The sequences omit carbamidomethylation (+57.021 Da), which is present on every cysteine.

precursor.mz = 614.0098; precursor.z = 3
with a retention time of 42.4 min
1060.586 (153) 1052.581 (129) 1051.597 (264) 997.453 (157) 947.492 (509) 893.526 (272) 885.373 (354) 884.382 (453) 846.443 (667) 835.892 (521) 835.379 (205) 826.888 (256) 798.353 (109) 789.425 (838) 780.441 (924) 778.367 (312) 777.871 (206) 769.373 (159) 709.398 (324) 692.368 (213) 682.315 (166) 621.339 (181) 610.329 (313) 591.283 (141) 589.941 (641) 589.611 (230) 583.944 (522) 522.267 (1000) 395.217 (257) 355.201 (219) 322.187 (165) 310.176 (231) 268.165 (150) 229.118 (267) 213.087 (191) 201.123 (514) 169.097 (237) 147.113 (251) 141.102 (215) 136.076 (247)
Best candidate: PRLENVAITGPAVPYSR, near certain, 99%
Modified residues: none
Error: +4.0 ppm
Cleavages seen: 9 of 16
Source protein: E3 ubiquitin-protein ligase NEDD4 (NEDD4, P46934)
Position in protein: 923-939
Protein's organism: Homo sapiens
Observed mass: 1839.008 Da
Assignments:
136.076	Imm-Y
141.102	internal PA-CO
169.097	internal PA
268.165	internal PAV
355.201	b6²⁺
395.217	y7²⁺
522.267	y4
610.329	b5
621.339	y5
692.368	y6
709.398	b6
780.441	b7
789.425	y7
846.443	y8
893.526	b8
947.492	y9
1051.597	b10
1060.586	y10

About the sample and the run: Species sampled: Homo sapiens. Acquired with HCD fragmentation.